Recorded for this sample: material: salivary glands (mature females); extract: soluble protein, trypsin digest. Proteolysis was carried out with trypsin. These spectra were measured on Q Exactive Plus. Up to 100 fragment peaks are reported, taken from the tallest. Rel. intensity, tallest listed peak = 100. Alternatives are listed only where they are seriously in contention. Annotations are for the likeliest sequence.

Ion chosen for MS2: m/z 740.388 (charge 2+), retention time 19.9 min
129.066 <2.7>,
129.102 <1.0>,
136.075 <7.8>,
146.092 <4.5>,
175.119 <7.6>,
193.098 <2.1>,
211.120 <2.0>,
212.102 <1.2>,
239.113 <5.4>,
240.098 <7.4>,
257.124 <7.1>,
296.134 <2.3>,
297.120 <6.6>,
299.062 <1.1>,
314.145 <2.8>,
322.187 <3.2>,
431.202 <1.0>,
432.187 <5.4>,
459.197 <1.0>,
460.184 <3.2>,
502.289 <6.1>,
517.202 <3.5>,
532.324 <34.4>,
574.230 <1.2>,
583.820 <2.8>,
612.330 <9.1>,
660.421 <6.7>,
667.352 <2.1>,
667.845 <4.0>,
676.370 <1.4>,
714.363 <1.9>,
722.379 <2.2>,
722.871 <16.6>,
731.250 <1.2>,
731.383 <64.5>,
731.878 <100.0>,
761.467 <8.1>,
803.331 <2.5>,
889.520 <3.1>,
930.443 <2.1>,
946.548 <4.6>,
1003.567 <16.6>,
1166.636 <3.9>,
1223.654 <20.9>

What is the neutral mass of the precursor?
Neutral mass: 1478.761 Da; formula: (m/z − 1.00728) × 2.

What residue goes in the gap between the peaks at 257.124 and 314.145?
A difference of 57.021 is observed; it matches glycine (G), residue mass 57.021.

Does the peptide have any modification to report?
Negative.

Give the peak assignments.
175.119  y_1 +R
322.187  y_2 +F
532.324  y_4 +PI
660.421  y_5 +K
761.467  y_6 +T
889.520  y_7 +Q
946.548  y_8 +G
1003.567  y_9 +G
502.289  y_9++
1166.636  y_10 +Y
583.820  y_10++
1223.654  y_11 +G
612.330  y_11++
257.124  b_2 +QQ
314.145  b_3 +G
667.352  y_12-H2O++
667.845  y_12-NH3++
239.113  b_2-H2O
240.098  b_2-NH3
296.134  b_3-H2O
297.120  b_3-NH3
459.197  b_4-H2O
460.184  b_4-NH3
517.202  b_5-NH3
574.230  b_6-NH3
803.331  b_8-NH3
930.443  b_9-H2O
731.383  precursor-H2O++
731.878  precursor-NH3++
136.075  imm Y

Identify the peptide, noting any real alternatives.
QQGYGGQTKPIFR [almost certain, 99%]

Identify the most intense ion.
The peak at m/z 731.878 is the ion precursor-NH3++, which here means the whole peptide after loss of ammonia.

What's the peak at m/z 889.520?
The peak at m/z 889.520 is y_7: the last 7 residues (QTKPIFR), charge 1+.

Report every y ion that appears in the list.
y1, y2, y4, y5, y6, y7, y8, y9, y10 and y11.